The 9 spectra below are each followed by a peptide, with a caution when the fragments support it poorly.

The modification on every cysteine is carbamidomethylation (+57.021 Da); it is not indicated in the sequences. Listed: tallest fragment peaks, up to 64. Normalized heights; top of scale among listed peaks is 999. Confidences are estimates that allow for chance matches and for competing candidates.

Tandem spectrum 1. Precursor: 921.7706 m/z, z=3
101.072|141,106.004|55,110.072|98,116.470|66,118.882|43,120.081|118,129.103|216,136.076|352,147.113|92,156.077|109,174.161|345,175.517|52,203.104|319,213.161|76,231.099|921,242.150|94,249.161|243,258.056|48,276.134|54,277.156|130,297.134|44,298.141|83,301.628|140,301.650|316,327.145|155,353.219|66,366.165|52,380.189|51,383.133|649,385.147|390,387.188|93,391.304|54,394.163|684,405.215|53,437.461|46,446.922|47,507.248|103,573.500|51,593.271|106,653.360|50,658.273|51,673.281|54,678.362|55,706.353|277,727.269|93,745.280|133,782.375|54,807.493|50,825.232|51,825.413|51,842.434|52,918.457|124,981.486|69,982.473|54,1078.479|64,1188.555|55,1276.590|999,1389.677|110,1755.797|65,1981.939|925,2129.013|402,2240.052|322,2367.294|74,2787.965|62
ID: TEYIQFPEAASHLPTCP(+15.99)WTIEEK [45%]; alternatively TEYIQFPEAASHLPTCPW(+15.99)TIEEK [30%]
Precursor neutral mass: 2762.290 Da
Assignments under the best match: 1276.59 [y10], 1981.94 [y17], 231.10 [b2], 394.16 [b3], 2129.01 [y18], 136.08 [Imm-Y], 2240.05 [y19-NH3], 203.10 [y3++], 249.16 [YI-CO internal], 129.10 [y1-H2O], 101.07 [Imm-Q], 277.16 [YI internal], 918.46 [y7], 120.08 [Imm-F], 1389.68 [y11], 593.27 [PEAASH internal], 507.25 [b4], 110.07 [Imm-H], 242.15 [IQ internal], 387.19 [y3-H2O], 147.11 [y1], 298.14 [PEA internal], 982.47 [y17-H2O++], 276.13 [QF internal], 782.38 [b6], 405.22 [YIQ internal], 366.17 [a3]

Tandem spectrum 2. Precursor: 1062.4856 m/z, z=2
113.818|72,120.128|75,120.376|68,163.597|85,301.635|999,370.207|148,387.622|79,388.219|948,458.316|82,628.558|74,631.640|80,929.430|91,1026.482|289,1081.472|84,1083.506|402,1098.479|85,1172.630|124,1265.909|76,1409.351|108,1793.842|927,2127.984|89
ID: GESGPP(+15.99)GPAGFAGPP(+15.99)GADGQP(+15.99)GAK [35%]
Precursor neutral mass: 2122.957 Da
Assignments: 388.22 [y4], 1793.84 [y20], 1083.51 [y12], 1026.48 [y11], 370.21 [y4-H2O], 929.43 [y10], 1098.48 [b13]

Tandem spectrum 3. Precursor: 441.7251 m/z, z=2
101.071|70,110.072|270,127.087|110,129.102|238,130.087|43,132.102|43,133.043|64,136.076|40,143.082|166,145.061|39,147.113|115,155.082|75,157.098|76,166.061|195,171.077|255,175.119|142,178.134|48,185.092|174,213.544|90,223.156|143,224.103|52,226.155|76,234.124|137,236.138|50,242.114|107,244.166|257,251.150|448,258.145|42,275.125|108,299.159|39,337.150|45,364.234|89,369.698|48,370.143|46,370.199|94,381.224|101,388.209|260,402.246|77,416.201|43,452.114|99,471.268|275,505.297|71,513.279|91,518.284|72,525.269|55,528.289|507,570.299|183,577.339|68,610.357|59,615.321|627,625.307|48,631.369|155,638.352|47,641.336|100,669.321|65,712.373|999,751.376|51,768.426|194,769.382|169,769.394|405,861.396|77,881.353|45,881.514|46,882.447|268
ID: SGPAGPSGPR [60%]; alternatively SGPAGPP(+15.99)GAR [20%]
Precursor neutral mass: 881.436 Da
Assignments under the best match: 882.45 [precursor], 570.30 [y6], 175.12 [y1], 242.11 [b3], 641.34 [y7], 513.28 [y5], 224.10 [b3-H2O], 369.70 [y8++], 145.06 [b2]

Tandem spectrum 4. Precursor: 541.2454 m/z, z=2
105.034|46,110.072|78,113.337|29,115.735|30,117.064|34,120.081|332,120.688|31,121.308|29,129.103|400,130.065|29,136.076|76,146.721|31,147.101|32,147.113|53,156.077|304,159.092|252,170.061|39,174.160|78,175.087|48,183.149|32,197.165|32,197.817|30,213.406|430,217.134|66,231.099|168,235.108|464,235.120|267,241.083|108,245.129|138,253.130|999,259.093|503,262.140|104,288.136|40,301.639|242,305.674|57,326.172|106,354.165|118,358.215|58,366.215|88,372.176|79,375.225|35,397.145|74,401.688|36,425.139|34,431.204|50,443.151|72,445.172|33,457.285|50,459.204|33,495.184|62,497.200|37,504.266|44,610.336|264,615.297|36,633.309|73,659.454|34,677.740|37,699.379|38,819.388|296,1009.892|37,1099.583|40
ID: DFWEELDK [95%]
Formula: C50H68N10O17
Theoretical neutral mass: 1080.4764 Da
Precursor neutral mass: 1080.476 Da
Residues the ladder does not order: D1-F2
Assignments: 235.11 [a2], 129.10 [y1-H2O], 120.08 [Imm-F], 819.39 [y6], 159.09 [Imm-W], 354.17 [EEL-H2O internal], 262.14 [y2], 372.18 [EEL internal], 633.31 [y5], 147.11 [y1], 504.27 [y4], 401.69 [y6-NH3++], 615.30 [y5-H2O], 375.23 [y3], 445.17 [WEE internal]

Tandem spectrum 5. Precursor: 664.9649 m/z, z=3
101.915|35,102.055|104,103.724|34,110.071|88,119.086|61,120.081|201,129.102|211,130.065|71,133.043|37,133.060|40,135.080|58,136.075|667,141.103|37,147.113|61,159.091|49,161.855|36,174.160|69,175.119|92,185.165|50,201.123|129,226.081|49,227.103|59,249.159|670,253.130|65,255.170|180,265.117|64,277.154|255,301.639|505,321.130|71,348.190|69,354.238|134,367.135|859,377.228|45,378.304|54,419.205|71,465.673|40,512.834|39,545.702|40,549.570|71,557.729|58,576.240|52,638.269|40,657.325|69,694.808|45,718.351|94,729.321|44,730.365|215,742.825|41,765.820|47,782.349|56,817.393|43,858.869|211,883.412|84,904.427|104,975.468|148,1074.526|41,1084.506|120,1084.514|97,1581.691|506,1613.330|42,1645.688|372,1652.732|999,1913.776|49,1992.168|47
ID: YIAPCLDNELSEFPM(+15.99)R, carrying a sodium ion in place of a proton (+21.982 Da) at an undetermined site [30%]; alternatively YIAPCLDNELSEFP(+15.99)MR and a sodium ion in place of a proton (+21.982 Da), position not fixed by the fragments [10%]
Precursor neutral mass: 1991.873 Da
Assignments under the best match: 1652.73 [y14-CH4SO], 249.16 [a2], 136.08 [Imm-Y], 1581.69 [y13-CH4SO], 1645.69 [y13], 277.15 [b2], 858.87 [y14++], 120.08 [Imm-F], 102.06 [Imm-E], 718.35 [b6], 175.12 [y1], 419.21 [y3], 348.19 [b3], 782.35 [y6], 765.82 [y12-H2O++], 694.81 [y11++], 638.27 [y10++], 133.04 [Imm-C(cam)]

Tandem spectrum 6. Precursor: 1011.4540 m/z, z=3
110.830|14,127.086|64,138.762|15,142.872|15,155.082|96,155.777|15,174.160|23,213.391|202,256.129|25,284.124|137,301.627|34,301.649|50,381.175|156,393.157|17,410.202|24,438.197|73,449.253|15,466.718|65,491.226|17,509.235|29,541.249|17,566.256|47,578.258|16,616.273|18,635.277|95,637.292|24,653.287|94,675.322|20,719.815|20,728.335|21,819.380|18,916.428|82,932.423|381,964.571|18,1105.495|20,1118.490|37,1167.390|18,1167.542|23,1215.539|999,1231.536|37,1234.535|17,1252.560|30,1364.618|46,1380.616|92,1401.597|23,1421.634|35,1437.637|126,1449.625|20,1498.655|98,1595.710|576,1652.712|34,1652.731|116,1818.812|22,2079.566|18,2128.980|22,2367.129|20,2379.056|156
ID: GPP(+15.99)GPSGSP(+15.99)GPQGFQGPPGEPGEP(+15.99)GSSGAMGPR [35%]
Precursor neutral mass: 3031.340 Da
Assignments: 1215.54 [y13], 1595.71 [y17], 932.42 [y10], 381.18 [PPGE internal], 284.12 [PGE internal], 1437.64 [b16], 1652.73 [y18], 1498.66 [y16], 155.08 [b2], 635.28 [b8-H2O], 653.29 [b8], 1380.62 [b15], 438.20 [PGEPG internal], 466.72 [y10++], 127.09 [a2], 566.26 [b7], 1118.49 [y12], 1252.56 [b14], 509.24 [b6], 1401.60 [y15], 1105.50 [b13], 675.32 [y7], 819.38 [y9], 491.23 [b6-H2O]

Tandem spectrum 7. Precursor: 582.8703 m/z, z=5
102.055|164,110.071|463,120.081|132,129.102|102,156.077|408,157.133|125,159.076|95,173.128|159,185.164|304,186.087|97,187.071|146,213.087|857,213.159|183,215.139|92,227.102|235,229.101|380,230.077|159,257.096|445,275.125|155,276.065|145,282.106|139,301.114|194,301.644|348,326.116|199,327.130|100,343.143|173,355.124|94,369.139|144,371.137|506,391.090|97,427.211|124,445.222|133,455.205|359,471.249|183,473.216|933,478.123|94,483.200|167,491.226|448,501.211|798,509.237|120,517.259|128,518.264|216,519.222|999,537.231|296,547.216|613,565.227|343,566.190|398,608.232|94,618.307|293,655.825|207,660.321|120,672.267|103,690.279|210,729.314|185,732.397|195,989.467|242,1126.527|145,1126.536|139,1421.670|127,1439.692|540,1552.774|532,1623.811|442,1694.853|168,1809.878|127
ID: IVDCDSPEANDAALEALHFINANHHH [90%]
Formula: C124H184N38O42S
Theoretical neutral mass: 2909.3151 Da
Precursor neutral mass: 2909.315 Da
Residues the ladder does not order: I1-V2, D3-S6, P7-N10, A16-L17, F19-I20, N21-H25
Assignments: 1439.69 [y12], 1552.77 [y13], 110.07 [Imm-H], 1623.81 [y14], 156.08 [y1], 185.16 [a2], 989.47 [y8], 518.26 [y13+++], 690.28 [b6], 655.83 [y11++], 301.11 [AND internal], 729.31 [y6], 213.16 [b2], 1694.85 [y15], 102.06 [Imm-E], 275.13 [y2-H2O], 1126.53 [y9], 120.08 [Imm-F], 1421.67 [y12-H2O], 1809.88 [y16], 672.27 [b6-H2O], 391.09 [DCD internal], 478.12 [DCDS internal]

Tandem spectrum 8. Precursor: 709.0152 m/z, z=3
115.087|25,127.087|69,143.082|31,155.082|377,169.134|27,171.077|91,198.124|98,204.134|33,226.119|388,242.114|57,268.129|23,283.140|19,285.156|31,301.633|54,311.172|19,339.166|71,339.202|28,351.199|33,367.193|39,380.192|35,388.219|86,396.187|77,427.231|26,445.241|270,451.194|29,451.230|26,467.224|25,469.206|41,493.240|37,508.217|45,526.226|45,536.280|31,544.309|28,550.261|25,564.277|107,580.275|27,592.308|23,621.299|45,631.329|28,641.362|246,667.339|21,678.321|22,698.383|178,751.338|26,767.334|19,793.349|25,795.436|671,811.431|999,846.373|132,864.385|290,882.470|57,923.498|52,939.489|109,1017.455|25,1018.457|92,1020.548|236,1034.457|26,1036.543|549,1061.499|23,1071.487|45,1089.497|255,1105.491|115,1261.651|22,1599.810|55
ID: GEGGPAGPP(+15.99)GAPGAPGAP(+15.99)GPVGPSGK [65%]
Precursor neutral mass: 2124.024 Da
Assignments: 811.43 [y9], 1036.54 [y12], 226.12 [GPA internal], 155.08 [GP internal], 864.39 [b11], 445.24 [y5], 1089.50 [b14], 641.36 [y7], 698.38 [y8], 846.37 [b11-H2O], 939.49 [y11], 1018.46 [b13], 171.08 [P(+15.99)G internal], 388.22 [y4], 396.19 [P(+15.99)GAPG internal], 339.17 [AGPP(+15.99) internal], 127.09 [GP-CO internal], 882.47 [y10], 242.11 [P(+15.99)GA internal], 1599.81 [y19], 508.22 [b7-H2O], 1071.49 [b14-H2O], 526.23 [b7], 469.21 [b6], 493.24 [PAGPP(+15.99)G internal], 380.19 [PGAPG internal], 204.13 [y2], 143.08 [P(+15.99)G-CO internal], 451.19 [b6-H2O], 544.31 [y6], 631.33 [y15++], 427.23 [y5-H2O], 451.23 [PGAPGA internal], 793.35 [b10], 467.22 [P(+15.99)GAPGA internal], 1061.50 [a14], 268.13 [GPP(+15.99) internal], 1261.65 [y15], 283.14 [GGPA internal], 311.17 [GPVG internal]

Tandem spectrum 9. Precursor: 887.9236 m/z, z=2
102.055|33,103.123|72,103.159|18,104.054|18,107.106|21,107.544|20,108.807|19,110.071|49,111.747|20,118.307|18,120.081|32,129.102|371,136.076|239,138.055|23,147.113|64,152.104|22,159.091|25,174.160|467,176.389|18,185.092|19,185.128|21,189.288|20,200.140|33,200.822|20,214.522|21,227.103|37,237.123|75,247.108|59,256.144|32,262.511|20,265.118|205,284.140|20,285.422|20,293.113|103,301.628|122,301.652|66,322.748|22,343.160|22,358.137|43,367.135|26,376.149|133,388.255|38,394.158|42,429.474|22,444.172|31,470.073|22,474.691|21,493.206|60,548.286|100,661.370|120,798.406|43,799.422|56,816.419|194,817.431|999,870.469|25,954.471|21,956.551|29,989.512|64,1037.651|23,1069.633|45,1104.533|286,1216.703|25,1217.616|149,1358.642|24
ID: EYTYIDDNVLCGAIK picked at isotope +1 [99%]
Formula: C78H120N18O27S
Theoretical neutral mass: 1772.8291 Da
Precursor neutral mass: 1773.833 Da (M+1 peak)
Residues the ladder does not order: E1-Y2, D7-V9, G12-I14
Assignments: 129.10 [y1-H2O], 1104.53 [y10], 136.08 [Imm-Y], 265.12 [a2], 1217.62 [y11], 376.15 [b3-H2O], 661.37 [y6], 293.11 [b2], 548.29 [y5], 989.51 [y9], 147.11 [y1], 394.16 [b3], 388.26 [y4], 102.06 [a1], 444.17 [DDNV internal]

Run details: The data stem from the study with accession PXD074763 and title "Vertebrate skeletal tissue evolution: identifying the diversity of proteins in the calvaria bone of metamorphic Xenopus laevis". This sample is of Xenopus laevis origin. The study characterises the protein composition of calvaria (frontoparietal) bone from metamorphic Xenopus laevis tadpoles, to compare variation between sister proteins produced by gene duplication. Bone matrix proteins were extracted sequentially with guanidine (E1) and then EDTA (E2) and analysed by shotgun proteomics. Cleavage enzyme: trypsin. Data were collected on Q Exactive HF-X. Multiply charged fragments may be listed at their singly charged m/z, since the data were charge-deconvoluted.